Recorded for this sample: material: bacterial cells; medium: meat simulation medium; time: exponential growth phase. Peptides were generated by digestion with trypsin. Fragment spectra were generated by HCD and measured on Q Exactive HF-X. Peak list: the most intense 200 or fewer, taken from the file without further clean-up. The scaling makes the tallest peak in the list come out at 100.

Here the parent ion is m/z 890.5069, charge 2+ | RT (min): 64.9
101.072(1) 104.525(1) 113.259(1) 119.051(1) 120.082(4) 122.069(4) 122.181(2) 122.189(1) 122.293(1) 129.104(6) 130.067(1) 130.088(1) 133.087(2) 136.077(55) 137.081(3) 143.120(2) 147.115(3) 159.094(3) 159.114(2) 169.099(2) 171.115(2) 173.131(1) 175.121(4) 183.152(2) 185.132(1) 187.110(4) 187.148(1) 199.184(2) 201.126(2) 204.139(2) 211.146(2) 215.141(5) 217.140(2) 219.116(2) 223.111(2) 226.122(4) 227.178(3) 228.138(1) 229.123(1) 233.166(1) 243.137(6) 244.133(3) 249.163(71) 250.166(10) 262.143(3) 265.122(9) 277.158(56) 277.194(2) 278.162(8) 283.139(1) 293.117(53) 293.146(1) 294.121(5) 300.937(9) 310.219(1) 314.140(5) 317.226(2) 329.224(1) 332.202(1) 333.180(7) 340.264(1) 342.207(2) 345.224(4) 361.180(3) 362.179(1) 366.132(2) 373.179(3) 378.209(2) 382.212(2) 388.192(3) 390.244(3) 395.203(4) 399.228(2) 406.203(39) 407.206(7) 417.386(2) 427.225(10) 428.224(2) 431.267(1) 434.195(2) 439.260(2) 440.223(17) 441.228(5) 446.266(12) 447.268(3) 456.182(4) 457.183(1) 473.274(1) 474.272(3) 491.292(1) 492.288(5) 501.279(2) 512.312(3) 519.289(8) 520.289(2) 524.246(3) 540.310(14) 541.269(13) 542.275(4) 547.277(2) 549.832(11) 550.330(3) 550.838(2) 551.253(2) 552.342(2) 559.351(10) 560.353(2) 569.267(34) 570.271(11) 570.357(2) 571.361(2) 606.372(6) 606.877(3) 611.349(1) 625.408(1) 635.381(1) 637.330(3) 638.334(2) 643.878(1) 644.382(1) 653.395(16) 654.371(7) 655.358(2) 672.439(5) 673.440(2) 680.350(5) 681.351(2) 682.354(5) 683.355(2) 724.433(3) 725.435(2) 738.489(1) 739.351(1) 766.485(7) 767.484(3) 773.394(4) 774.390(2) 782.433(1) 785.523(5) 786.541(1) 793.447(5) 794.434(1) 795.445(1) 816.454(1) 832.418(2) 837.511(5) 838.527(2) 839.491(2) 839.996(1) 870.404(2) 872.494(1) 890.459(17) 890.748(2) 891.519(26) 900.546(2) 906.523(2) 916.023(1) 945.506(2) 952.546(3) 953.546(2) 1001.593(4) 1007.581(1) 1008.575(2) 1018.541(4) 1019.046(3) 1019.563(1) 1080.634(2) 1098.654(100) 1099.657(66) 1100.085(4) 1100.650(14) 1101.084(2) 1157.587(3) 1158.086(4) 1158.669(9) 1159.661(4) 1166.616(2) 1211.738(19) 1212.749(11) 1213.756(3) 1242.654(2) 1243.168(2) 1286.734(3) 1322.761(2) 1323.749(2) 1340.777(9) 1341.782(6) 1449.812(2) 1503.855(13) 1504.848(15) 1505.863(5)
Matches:
1) YIYELPTDIIILADK | 99%
PTMs: none; Cleavages seen: 13 of 14; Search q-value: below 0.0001; Residues whose order the peaks leave open: Y1-I2
Peaks accounted for:
| m/z | ion |
|---|---|
| 147.115 | y1 |
| 262.143 | y2 |
| 333.180 | y3 |
| 446.266 | y4 |
| 559.351 | y5 |
| 672.439 | y6 |
| 785.523 | y7 |
| 900.546 | y8 |
| 1001.593 | y9 |
| 1098.654 | y10 |
| 549.832 | y10^2+ |
| 1211.738 | y11 |
| 606.372 | y11^2+ |
| 1340.777 | y12 |
| 1503.855 | y13 |
| 277.158 | b2 |
| 440.223 | b3 |
| 569.267 | b4 |
| 682.354 | b5 |
| 129.104 | y1-H2O |
| 130.088 | y1-NH3 |
| 244.133 | y2-H2O |
| 1080.634 | y10-H2O |
| 1322.761 | y12-H2O |
| 551.253 | b4-H2O |
| 249.163 | a2 |
| 541.269 | a4 |
| 183.152 | internal-LP-CO |
| 185.132 | internal-LA |
| 199.184 | internal-II-CO |
| 201.126 | internal-DI-CO |
| 211.146 | internal-LP |
| 215.141 | internal-EL-CO |
| 227.178 | internal-II |
| 229.123 | internal-DI |
| 243.137 | internal-EL |
| 265.122 | internal-YE-CO |
| 293.117 | internal-YE |
| 314.140 | internal-PTD |
| 340.264 | internal-III |
| 342.207 | internal-DII |
| 388.192 | internal-IYE-H2O |
| 406.203 | internal-IYE |
| 427.225 | internal-LPTD |
| 519.289 | internal-IYEL |
| 540.310 | internal-PTDII |
| 653.395 | internal-PTDIII |
| 136.077 | imm. Y |
| 137.081 | imm. Y M+1 |
| 250.166 | a2 M+1 |
| 278.162 | b2 M+1 |
| 294.121 | internal-YE M+1 |
| 407.206 | internal-IYE M+1 |
| 441.228 | b3 M+1 |
| 447.268 | y4 M+1 |
| 520.289 | internal-IYEL M+1 |
| 542.275 | a4 M+1 |
| 550.330 | y10^2+ M+1 |
| 560.353 | y5 M+1 |
| 570.271 | b4 M+1 |
| 606.877 | y11^2+ M+1 |
| 673.440 | y6 M+1 |
| 683.355 | b5 M+1 |
| 1099.657 | y10 M+1 |
| 1212.749 | y11 M+1 |
| 1213.756 | y11 M+2 |
| 1341.782 | y12 M+1 |
| 1504.848 | y13 M+1 |
| 1505.863 | y13 M+2 |